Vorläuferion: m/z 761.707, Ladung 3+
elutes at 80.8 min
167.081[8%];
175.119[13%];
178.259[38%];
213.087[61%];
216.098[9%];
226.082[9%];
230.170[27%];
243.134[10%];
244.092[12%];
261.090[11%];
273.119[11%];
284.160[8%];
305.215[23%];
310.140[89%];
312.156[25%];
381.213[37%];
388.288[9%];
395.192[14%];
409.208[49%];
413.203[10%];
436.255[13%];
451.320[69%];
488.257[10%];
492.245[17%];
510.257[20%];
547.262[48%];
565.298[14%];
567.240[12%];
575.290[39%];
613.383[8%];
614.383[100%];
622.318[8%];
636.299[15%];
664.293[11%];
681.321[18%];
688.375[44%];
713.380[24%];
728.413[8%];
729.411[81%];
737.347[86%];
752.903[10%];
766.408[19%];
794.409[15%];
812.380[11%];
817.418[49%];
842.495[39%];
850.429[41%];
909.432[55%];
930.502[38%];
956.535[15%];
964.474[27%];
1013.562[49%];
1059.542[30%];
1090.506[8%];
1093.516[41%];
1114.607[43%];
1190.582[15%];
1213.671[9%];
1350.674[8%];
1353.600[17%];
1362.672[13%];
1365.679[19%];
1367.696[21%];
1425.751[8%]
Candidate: [TMTpro]-MEGDLNEMEIQ[Deamidated]LSQANR (secure, 99%)
Modified residues: a TMTpro tag on the N-terminus and deamidation on Q11
Chemical formula: C87[13C]7H156N24[15N]2O35S2
Monoisotopic mass: 2282.0843 Da
Intensity explained: 32%
Bonds covered: 14 of 16
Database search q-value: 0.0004
Precursor neutral mass: 2282.099 Da
Order not shown by the fragments: Q14-N16
Peak identities: 175.119 = y1; 305.215 = tag ion; 409.208 = y7(2+); 436.255 = b1; 488.257 = y4; 565.298 = b2; 575.290 = y5; 622.318 = b3; 688.375 = y6; 737.347 = b4; 817.418 = y7; 850.429 = b5; 930.502 = y8; 964.474 = b6; 1059.542 = y9; 1093.516 = b7; 1190.582 = y10; 1353.600 = b9

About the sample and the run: Organism of origin: Mus musculus. The sample: material: heart. Digestion protease: trypsin. Measured on Orbitrap Fusion Lumos (HCD).